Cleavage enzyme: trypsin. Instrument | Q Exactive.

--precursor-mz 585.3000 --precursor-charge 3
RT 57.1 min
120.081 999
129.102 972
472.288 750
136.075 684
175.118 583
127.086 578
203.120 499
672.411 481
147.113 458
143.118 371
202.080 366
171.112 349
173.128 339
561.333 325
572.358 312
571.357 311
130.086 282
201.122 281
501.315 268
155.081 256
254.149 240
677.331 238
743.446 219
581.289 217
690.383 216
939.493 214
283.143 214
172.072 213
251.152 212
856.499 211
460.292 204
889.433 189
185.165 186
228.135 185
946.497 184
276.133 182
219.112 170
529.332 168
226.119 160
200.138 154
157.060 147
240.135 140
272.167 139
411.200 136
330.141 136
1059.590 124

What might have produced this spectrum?
SNQVEHLQQETATLR
Conf.: very high

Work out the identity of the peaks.
  175.118 y1
  202.080 b2
  561.333 y5
  690.383 y6
  460.292 y4
  946.497 y8
  272.167 y5-H2O(2+)
  411.200 b4-H2O
  330.141 b3
  1059.590 y9